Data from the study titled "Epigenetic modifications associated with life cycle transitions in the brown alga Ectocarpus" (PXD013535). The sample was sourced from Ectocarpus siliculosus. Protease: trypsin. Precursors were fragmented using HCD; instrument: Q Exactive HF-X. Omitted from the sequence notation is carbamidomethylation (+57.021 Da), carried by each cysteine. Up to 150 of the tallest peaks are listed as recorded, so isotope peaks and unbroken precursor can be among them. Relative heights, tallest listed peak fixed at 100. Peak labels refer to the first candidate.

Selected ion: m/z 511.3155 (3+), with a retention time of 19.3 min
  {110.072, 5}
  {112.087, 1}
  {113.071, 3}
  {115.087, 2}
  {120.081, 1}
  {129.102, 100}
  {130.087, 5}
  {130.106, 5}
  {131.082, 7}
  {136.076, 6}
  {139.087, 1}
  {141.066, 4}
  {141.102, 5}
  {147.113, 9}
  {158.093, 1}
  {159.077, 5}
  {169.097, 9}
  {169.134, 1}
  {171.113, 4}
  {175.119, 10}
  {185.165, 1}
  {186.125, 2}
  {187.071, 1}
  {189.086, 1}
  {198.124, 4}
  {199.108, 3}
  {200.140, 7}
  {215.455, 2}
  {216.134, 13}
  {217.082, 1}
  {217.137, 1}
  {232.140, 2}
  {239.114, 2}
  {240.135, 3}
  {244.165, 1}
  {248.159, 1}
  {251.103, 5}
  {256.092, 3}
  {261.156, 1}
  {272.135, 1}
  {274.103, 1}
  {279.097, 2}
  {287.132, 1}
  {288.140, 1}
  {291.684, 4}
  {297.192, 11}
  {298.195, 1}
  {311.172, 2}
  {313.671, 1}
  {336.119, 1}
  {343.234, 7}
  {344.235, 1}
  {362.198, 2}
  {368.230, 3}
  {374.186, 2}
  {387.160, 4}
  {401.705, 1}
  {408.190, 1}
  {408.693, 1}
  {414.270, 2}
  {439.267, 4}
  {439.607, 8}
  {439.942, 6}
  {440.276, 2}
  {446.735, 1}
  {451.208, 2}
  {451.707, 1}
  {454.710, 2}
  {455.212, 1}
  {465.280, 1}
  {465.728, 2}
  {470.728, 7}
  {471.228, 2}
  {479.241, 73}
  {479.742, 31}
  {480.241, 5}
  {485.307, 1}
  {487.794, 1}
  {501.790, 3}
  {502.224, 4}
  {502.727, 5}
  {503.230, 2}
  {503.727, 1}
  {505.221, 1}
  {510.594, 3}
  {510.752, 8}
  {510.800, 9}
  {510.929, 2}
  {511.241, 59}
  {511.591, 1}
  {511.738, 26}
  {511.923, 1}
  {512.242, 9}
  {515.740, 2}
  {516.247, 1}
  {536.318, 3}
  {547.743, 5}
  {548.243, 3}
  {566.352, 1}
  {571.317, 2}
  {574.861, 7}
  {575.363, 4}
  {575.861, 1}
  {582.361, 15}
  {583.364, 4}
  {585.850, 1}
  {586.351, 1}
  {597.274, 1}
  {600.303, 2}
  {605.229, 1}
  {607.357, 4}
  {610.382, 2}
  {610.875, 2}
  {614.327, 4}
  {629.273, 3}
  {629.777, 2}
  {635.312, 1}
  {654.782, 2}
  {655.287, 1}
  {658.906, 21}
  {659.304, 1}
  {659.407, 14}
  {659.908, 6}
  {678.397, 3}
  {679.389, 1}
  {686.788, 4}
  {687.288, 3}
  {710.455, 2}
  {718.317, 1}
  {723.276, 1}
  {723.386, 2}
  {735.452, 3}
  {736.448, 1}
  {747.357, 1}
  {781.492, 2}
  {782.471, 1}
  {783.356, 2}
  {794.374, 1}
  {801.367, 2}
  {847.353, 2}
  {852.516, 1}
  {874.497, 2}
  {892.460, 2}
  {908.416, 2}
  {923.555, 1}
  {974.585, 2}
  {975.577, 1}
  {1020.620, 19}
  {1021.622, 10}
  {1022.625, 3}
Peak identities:
m/z 147.113: y1 +K
m/z 343.234: y3 +PV
m/z 414.270: y4 +A
m/z 485.307: y5 +A
m/z 582.361: y6 +P
m/z 291.684: y6++
m/z 710.455: y7 +K
m/z 781.492: y8 +A
m/z 1020.620: y11 +PAA
m/z 574.861: y12++ +K
m/z 610.382: y13++ +A
m/z 658.906: y14++ +P
m/z 439.607: y14+++
m/z 216.134: b2 +SK
m/z 129.102: y1-H2O
m/z 130.087: y1-NH3
m/z 566.352: y12-NH3++
m/z 198.124: b2-H2O
m/z 199.108: b2-NH3
m/z 586.351: b13-H2O++
m/z 240.135: int. PAA
m/z 297.192: int. KPA
m/z 311.172: int. PAAA
m/z 368.230: int. AKPA
m/z 439.267: int. PAAAK
m/z 465.280: int. PAKPA
m/z 536.318: int. PAKPAA
m/z 130.106: y1-H2O M+1
m/z 217.137: b2 M+1
m/z 298.195: int. KPA M+1
m/z 344.235: y3 M+1
m/z 439.942: y14+++ M+1
m/z 440.276: y14+++ M+2
m/z 575.363: y12++ M+1
m/z 575.861: y12++ M+2
m/z 583.364: y6 M+1
m/z 659.407: y14++ M+1
m/z 659.908: y14++ M+2
m/z 1021.622: y11 M+1
m/z 1022.625: y11 M+2
Peptide call: SKPAKPAAAKPAAPVK 0.99
Modified residues: none
Chemical formula: C70H122N20O18
Calculated monoisotopic mass: 1530.9246 Da
Error: +0.0 ppm
Cleavages seen: 11 of 15
Protein: Uncharacterized protein (Esi_0231_0015, D7FSC2)
Position in protein: 399-414
Organism: Ectocarpus siliculosus
Neutral mass: 1530.925 Da
Order not shown by the fragments: S1-K2, P6-A8, P14-V15